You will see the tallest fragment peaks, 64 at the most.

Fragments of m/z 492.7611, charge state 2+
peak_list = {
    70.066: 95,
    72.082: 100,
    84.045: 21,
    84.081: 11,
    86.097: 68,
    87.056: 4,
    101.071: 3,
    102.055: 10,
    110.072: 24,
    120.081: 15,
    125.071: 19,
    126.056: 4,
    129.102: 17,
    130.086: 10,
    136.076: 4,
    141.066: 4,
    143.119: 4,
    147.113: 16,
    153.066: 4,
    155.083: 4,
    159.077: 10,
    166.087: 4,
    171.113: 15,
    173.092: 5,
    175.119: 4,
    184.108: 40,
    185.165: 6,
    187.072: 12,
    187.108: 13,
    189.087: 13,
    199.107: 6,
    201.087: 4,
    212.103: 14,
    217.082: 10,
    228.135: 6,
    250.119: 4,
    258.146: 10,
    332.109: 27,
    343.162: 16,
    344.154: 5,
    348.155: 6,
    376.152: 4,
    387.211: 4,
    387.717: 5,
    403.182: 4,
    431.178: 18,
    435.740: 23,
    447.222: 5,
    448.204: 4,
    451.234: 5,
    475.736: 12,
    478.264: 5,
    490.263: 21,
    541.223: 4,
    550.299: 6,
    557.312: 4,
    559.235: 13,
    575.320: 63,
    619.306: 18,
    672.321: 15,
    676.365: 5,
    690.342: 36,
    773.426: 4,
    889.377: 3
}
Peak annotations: y1 = 147.113 | y4 = 478.264 | y5 = 575.320 | y6 = 676.365 | y7 = 773.426 | y7 2+ = 387.211 | y8 2+ = 435.740 | b2 = 212.103 | y1-H2O = 129.102 | y1-NH3 = 130.086 | y5-H2O = 557.312 | a1 = 87.056 | a2 = 184.108 | PPTPP internal = 490.263 | immonium P = 70.066 | immonium K-NH3 = 84.081 | immonium F = 120.081
Match: NPPTPPSFK
Conf.: 0.99
Mods: none | Elemental formula: C46H69N11O13 | Calculated mass: 983.5076 Da | Precursor mass error: +0.0 ppm | Bonds covered: 6 of 8 | Neutral mass: 983.508 Da | Order not fixed by the main ion series: P6-F8

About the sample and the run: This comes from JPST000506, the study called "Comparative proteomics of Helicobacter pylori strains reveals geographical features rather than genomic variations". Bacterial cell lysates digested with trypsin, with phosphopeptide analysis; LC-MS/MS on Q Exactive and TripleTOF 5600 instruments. Sample details: organism: Helicobacter pylori. The protease here was trypsin.